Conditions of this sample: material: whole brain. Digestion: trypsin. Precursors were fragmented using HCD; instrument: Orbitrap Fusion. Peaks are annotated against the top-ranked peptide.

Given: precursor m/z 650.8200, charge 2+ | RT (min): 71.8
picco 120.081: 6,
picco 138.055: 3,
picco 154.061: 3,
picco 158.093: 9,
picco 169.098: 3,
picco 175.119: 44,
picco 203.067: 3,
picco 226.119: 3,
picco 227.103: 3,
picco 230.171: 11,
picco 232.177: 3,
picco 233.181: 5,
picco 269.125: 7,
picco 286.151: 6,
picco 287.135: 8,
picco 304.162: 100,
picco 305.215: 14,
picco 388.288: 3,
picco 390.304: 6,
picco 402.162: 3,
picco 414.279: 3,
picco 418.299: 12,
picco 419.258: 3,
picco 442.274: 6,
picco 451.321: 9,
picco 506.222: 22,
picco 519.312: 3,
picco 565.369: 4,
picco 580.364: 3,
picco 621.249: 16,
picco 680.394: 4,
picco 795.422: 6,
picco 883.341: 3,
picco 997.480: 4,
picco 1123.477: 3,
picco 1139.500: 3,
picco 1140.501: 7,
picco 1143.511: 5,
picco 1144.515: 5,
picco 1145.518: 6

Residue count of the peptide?
The peptide has 8 residues.

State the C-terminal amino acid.
R, that is, arginine.

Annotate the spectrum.
imm(F) (120.081); y1-NH3 (158.093); y1 (175.119); int. DS (203.067); y2-H2O (286.151); y2-NH3 (287.135); y2 (304.162); cleaved tag (305.215); a1 (390.304); y3-NH3 (402.162); b1 (418.299); y4 (506.222); b2 (565.369); y5 (621.249); b3 (680.394); b4 (795.422); y7 (883.341); b6 (997.480)

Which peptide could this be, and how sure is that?
(+304.21)-LFDDSDER (very strong)

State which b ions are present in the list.
b1, b2, b3, b4 and b6.

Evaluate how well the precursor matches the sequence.
Error -1.0 ppm vs. calculated m/z 650.8207.

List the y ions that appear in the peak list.
y1, y2, y4, y5 and y7.

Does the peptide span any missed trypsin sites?
None present.